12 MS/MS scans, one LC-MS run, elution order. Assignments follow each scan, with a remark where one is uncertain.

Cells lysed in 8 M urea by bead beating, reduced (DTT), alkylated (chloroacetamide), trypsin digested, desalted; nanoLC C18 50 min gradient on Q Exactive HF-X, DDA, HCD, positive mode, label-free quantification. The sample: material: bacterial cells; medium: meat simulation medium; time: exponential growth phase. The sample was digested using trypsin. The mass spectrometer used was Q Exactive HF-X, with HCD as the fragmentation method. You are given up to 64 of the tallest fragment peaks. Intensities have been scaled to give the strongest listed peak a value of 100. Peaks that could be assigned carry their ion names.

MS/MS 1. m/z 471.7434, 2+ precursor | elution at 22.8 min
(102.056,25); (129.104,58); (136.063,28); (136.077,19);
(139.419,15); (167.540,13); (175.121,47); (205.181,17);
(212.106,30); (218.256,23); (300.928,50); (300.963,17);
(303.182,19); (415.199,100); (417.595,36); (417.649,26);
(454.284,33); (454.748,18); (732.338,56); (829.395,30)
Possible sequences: no reliable match

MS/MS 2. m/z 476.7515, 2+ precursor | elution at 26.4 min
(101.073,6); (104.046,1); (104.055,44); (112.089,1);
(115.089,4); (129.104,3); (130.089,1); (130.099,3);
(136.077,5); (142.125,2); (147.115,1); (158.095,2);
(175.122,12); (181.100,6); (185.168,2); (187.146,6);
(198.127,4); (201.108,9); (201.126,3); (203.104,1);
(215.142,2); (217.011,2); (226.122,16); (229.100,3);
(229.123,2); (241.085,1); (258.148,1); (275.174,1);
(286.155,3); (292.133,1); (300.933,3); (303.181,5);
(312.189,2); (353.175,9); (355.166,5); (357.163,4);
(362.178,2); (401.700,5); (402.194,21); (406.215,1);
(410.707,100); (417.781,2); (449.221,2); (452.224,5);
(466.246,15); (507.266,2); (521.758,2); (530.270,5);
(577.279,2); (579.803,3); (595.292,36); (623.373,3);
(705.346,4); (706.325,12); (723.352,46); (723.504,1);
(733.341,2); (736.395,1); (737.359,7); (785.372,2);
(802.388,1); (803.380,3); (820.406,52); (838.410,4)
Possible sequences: unassigned

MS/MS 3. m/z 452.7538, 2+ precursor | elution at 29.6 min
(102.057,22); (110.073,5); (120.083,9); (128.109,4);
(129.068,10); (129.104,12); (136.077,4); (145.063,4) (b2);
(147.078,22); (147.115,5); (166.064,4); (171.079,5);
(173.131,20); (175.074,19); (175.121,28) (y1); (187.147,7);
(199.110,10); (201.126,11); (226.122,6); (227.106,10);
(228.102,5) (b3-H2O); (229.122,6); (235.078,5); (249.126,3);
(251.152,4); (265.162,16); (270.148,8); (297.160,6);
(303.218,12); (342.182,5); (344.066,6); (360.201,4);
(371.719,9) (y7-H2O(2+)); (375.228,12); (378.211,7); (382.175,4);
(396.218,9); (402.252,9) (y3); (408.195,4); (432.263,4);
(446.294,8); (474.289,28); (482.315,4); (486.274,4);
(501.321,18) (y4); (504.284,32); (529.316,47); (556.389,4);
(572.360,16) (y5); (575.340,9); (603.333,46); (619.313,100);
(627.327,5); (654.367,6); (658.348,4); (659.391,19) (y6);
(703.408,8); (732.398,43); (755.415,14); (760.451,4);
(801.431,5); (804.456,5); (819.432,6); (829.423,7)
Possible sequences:
- GSTSAVNIR	0.90
Modified residues: none
Bonds covered: 6 of 8
Likely also present: SSIDETVR, charge 2, m/z 453.74; its peaks: b2 175.07, y4 504.28, y5 619.31, y6 732.40, y7 819.43

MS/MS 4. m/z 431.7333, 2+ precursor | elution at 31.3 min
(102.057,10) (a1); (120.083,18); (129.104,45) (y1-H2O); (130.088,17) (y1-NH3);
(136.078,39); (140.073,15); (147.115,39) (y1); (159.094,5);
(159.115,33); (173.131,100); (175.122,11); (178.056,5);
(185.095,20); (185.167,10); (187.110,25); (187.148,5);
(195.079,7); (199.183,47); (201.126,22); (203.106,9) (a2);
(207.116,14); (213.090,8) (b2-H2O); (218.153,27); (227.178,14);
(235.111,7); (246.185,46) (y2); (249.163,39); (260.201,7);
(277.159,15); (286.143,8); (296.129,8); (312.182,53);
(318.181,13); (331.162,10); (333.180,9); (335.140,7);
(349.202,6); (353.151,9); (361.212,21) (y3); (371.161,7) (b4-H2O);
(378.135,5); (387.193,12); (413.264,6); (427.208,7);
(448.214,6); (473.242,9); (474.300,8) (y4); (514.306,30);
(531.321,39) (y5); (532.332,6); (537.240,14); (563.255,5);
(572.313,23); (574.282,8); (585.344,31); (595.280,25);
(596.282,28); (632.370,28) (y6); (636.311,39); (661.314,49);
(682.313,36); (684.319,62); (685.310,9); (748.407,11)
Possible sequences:
- ETTGLDVK	0.90
Modified residues: none
Bonds covered: 6 of 7
Likely also present: IYAPVNGK, charge 2, m/z 431.25; its peaks: b2 277.16, y3 318.18, y5 514.31, y6 585.34, y7 748.41

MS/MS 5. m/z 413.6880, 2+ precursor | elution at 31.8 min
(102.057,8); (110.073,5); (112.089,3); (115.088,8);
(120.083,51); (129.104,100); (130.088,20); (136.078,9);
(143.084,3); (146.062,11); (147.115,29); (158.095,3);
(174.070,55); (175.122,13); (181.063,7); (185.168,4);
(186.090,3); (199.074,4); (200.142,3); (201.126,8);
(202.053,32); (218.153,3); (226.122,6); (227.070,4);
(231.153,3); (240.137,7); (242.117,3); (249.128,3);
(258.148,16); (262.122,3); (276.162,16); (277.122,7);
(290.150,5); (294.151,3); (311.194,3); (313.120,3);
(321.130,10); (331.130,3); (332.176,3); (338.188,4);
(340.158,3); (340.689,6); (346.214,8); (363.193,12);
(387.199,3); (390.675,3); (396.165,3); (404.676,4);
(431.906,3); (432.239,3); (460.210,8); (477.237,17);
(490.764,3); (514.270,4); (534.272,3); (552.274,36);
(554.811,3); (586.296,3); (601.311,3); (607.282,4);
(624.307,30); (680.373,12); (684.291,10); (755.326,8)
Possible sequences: unidentified

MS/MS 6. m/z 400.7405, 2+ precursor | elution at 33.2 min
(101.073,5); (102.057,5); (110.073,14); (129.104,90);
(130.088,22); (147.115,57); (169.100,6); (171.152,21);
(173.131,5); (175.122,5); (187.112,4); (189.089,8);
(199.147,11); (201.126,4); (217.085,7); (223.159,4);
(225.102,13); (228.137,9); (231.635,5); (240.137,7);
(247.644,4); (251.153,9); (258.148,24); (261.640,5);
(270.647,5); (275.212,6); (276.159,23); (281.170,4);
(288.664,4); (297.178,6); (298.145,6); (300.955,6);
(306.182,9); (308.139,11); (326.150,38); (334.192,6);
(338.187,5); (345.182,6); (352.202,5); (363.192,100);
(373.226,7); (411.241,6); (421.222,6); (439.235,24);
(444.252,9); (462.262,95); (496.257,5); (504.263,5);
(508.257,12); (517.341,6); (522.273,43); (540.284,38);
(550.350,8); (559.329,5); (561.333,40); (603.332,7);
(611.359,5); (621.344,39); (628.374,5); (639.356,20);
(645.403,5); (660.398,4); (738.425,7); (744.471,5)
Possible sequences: unassigned

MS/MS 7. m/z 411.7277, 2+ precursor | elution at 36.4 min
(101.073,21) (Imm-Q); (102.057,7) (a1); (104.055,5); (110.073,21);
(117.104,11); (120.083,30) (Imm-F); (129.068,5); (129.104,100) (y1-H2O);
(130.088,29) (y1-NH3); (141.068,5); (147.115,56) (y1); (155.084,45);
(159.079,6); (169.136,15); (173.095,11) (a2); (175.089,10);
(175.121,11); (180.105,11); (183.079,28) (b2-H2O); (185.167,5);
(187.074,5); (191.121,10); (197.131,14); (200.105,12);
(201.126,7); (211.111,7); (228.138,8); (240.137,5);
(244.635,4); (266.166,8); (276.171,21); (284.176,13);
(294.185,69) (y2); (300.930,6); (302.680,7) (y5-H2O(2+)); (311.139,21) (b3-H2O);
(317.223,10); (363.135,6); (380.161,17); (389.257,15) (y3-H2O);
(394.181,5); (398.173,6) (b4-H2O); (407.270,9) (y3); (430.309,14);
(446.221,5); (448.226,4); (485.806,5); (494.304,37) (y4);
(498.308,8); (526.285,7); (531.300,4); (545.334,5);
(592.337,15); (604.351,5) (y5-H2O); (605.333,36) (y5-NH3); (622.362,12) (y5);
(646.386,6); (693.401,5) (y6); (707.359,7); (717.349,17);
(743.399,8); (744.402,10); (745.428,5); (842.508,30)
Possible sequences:
- EAQSIFK	0.99
Modified residues: none
Bonds covered: 6 of 6

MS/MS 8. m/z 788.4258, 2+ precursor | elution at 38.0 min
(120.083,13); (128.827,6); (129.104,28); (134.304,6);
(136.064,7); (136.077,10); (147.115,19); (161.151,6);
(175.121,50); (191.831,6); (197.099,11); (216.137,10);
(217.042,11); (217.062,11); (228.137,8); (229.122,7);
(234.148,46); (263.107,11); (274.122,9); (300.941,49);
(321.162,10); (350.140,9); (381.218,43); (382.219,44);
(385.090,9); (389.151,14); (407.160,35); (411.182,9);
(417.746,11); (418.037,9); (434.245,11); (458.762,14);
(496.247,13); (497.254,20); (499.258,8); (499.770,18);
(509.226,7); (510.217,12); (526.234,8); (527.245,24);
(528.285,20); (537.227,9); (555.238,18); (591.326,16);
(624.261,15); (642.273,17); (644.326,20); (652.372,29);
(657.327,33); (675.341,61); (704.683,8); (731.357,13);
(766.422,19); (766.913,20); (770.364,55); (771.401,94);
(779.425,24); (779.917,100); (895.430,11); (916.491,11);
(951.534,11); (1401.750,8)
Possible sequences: not identified

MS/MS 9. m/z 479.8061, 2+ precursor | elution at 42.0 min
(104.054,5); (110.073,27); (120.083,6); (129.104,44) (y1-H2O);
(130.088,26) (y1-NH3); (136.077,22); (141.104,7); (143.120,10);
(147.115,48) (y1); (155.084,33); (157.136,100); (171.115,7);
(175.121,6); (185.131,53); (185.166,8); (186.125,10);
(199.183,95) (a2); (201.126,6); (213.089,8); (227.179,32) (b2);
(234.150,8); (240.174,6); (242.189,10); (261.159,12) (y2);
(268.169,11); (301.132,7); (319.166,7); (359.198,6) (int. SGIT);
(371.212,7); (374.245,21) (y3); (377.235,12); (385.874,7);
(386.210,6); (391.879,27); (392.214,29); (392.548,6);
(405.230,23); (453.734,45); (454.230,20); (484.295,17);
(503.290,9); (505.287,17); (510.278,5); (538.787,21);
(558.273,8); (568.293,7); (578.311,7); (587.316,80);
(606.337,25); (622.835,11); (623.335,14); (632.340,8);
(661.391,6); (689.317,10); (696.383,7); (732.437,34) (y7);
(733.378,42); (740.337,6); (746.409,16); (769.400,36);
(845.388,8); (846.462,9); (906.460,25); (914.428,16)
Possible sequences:
- ILSGITLNK	0.55
- another sequence or form	0.45

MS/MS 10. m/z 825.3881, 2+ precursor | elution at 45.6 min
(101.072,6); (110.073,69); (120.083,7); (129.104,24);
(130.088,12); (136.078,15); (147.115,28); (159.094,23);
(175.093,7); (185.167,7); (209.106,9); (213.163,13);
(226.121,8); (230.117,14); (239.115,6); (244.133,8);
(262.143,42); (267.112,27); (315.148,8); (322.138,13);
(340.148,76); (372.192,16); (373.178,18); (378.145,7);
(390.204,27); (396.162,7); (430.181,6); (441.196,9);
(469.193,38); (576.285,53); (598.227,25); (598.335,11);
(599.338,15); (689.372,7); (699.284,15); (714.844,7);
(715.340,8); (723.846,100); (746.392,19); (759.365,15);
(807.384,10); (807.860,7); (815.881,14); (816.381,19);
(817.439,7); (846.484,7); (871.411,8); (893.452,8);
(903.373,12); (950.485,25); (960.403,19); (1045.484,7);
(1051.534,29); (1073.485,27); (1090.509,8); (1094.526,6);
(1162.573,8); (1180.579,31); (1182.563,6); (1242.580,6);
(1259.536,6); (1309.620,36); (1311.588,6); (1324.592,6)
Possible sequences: no reliable match

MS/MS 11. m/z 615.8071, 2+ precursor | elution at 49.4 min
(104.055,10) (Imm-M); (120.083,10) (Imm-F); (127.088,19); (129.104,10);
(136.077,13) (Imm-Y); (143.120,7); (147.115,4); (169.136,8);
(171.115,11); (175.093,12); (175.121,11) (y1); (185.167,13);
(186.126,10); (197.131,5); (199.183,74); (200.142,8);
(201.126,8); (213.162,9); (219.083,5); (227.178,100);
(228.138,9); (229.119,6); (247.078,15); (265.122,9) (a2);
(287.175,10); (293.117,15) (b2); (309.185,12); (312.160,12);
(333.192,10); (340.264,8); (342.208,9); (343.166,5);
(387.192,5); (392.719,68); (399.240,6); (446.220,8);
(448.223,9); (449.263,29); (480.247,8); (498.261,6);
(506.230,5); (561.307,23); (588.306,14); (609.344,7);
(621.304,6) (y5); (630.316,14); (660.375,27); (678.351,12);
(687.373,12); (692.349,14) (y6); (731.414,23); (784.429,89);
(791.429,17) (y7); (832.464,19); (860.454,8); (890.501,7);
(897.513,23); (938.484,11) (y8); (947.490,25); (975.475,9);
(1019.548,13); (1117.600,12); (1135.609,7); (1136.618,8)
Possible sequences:
- YEFVAVESMR	0.65
- another sequence or form	0.35

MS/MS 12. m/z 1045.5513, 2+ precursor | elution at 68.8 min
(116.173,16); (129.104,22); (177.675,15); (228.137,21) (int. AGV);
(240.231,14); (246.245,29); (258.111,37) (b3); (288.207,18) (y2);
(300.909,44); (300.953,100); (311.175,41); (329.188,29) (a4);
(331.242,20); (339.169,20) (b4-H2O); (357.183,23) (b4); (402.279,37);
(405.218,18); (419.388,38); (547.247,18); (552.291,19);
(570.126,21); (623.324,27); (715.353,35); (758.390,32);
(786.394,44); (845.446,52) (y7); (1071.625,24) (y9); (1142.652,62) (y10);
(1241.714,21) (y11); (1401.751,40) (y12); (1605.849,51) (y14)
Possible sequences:
- EAGVQGFC[Carbamidomethyl]VALIDEALELR	0.99
Modified residues: carbamidomethylation on C8
Bonds covered: 9 of 18